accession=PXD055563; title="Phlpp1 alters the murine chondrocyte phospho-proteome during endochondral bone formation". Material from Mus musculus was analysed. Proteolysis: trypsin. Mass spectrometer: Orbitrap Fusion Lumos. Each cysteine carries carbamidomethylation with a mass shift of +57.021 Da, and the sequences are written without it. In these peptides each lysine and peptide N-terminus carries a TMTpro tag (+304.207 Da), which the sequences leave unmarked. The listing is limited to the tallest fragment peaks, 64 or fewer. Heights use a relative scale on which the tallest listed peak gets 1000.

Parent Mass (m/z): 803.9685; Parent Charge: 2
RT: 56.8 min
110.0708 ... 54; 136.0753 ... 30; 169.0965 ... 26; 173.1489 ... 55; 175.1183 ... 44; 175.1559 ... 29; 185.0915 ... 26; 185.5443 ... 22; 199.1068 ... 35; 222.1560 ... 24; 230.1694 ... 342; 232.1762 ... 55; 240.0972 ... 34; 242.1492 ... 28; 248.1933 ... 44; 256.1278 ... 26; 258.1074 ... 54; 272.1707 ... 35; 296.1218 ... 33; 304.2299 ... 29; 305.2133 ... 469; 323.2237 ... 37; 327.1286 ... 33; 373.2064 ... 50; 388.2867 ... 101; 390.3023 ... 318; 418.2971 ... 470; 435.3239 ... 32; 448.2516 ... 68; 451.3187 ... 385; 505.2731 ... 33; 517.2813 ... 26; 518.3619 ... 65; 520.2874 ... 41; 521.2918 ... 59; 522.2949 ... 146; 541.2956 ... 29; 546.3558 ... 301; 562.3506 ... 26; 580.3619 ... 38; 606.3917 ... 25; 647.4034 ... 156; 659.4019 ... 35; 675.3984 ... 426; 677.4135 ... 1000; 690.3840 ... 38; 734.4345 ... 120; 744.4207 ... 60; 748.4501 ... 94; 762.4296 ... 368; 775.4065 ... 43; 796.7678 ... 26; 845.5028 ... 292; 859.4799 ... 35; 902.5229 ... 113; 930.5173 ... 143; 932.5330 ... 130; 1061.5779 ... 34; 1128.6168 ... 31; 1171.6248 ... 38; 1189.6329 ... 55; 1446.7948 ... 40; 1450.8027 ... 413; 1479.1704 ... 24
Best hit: LQESPAPEK (prob. 99%)
Mods: only the fixed ones
Monoisotopic mass: 1605.9223 Da
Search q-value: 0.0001
From protein: Nuclear mitotic apparatus protein 1 (Numa1, E9Q7G0)
Taxon: Mus musculus
Measured neutral mass: 1605.922 Da
Peak identities:
677.41 → y3
418.30 → b1
305.21 → cleaved tag
675.40 → b3
451.32 → y1
762.43 → b4
390.30 → a1
546.36 → b2
845.50 → y5
647.40 → a3
930.52 → b6
932.53 → y6
734.43 → a4
902.52 → a6
748.45 → y4
518.36 → a2
744.42 → b4-H2O
1189.63 → y8
258.11 → internal-QE
580.36 → y2
1171.62 → y8-H2O
859.48 → b5
659.40 → y3-H2O
1061.58 → y7
240.10 → internal-QE-H2O
169.10 → internal-PA
185.09 → internal-SP
256.13 → internal-SPA
562.35 → y2-H2O